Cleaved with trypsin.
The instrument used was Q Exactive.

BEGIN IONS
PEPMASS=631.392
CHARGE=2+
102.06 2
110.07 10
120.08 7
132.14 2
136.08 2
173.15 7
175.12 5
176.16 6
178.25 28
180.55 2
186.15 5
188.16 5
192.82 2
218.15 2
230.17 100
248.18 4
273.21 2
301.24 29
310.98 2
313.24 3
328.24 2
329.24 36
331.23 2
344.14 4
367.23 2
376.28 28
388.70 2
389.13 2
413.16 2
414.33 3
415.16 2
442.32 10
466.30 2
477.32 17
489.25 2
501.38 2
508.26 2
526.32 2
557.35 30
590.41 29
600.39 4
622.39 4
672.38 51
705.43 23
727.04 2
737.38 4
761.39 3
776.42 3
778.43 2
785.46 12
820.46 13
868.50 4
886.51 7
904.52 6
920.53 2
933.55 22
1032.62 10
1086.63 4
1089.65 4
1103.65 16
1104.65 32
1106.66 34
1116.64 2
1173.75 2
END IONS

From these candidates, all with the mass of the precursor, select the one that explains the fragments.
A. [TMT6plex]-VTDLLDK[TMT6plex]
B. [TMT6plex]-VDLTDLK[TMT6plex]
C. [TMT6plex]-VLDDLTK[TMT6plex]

Choice C ([TMT6plex]-VLDDLTK[TMT6plex]). Matched ions (b and y): 4 for A, 6 for B and 12 for C.

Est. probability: 99%
Fragment matches:
230.17 → tag ion
301.24 → a1
329.24 → b1
344.14 → LDD internal
376.28 → y1
414.33 → a2
442.32 → b2
477.32 → y2
557.35 → b3
590.41 → y3
622.39 → parent-H2O^2+
672.38 → b4
705.43 → y4
785.46 → b5
820.46 → y5
868.50 → b6-H2O
886.51 → b6
933.55 → y6